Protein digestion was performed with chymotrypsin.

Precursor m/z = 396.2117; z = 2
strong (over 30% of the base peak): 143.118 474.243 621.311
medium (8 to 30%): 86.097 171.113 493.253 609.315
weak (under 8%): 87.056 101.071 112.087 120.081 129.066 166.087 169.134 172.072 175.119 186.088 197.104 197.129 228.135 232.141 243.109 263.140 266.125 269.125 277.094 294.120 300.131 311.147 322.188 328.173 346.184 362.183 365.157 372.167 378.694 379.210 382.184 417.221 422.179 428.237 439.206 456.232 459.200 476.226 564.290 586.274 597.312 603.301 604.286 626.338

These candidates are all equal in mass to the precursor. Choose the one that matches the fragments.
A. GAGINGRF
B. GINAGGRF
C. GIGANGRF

C - GIGANGRF. b and y ion matches: 7 for A, 6 for B and 9 for C.

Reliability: 99%
Explained peaks: L/I immonium = 86.097, N immonium = 87.056, internal GA-CO = 101.071, R-NH3 immonium = 112.087, F immonium = 120.081, internal GA = 129.066, a2 = 143.118, y1 = 166.087, b2 = 171.113, internal NG = 172.072, internal AN = 186.088, b3 = 228.135, internal GAN = 243.109, internal GANG = 300.131, y2 = 322.188, internal NGR = 328.173, y3-NH3 = 362.183, y3 = 379.210, y4-NH3 = 476.226, y4 = 493.253, y5 = 564.290, y6-NH3 = 604.286, b7-NH3 = 609.315, y6 = 621.311, b7 = 626.338